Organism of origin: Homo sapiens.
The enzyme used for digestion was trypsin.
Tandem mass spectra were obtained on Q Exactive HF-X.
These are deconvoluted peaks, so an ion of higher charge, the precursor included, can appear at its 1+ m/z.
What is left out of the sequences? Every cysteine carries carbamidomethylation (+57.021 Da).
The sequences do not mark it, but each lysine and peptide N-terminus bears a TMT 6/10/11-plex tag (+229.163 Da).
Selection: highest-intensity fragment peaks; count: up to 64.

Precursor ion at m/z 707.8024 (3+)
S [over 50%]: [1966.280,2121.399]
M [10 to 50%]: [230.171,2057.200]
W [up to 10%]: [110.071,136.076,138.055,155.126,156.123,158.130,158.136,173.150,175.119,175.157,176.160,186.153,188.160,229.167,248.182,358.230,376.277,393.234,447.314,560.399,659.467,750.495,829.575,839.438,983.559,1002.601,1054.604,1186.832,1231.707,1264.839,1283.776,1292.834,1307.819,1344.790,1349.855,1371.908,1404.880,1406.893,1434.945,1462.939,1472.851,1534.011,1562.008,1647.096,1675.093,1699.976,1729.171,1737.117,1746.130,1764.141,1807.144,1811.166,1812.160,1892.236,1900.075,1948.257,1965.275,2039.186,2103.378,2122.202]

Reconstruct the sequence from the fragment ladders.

The 3+ precursor at m/z 707.8024 corresponds to a neutral mass of 2120.385 Da.

y series, read from the C-terminus, starting from water plus a proton (19.018):
y1 376.277: +357.259 = K(+229.16)
y2 447.314: +71.037 = A
y3 560.399: +113.085 = L/I
y4 659.467: +99.068 = V
y6 829.575: +170.108 = a gap that fits A + V, or G + L/I (order open)
y7 1186.832: +357.257 = K(+229.16)
y9 1371.908: +185.076 = a gap that fits A + N, or G + Q (order open)
y10 1729.171: +357.263 = K(+229.16)
Gap from the last y ion to MH+: 392.22 = Y with the terminal +229.16

b-ion ladder, read starting at the N-terminus, from a single proton (1.007):
b1 393.234: +392.227 = Y with the terminal +229.16
b2 750.495: +357.261 = K(+229.16)
b? 1292.834: +542.339 = unidentified residues
b? 1349.855: +57.021 = G
b? 1462.939: +113.084 = L/I
b? 1562.008: +99.069 = V
b? 1675.093: +113.085 = L/I
b? 1746.130: +71.037 = A
From: last b ion; to: whole peptide (MH+ - H2O); difference: 357.25 = K(+229.16)

So far the sequence reads YK<185.076>KGLVLAK, with masses in place of the unread parts. L = Leu or Ile.

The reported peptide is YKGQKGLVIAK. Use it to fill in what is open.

185.076 = GQ (calculated 185.080)
Whole peptide: calculated 2120.386 Da, measured 2120.385.

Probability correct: 0.99
Ion assignments: 376.277: y1 +K | 447.314: y2 +A | 560.399: y3 +I | 659.467: y4 +V | 829.575: y6 +GL | 1186.832: y7 +K | 1371.908: y9 +GQ | 1729.171: y10 +K | 393.234: b1 +Y | 750.495: b2 +K | 1292.834: b5 +GQK | 1349.855: b6 +G | 1462.939: b7 +L | 1562.008: b8 +V | 1675.093: b9 +I | 1746.130: b10 +A | 1264.839: a5 | 1434.945: a7 | 1534.011: a8 | 1647.096: a9 | 2121.399: p | 136.076: Imm-Y | 230.171: cleaved tag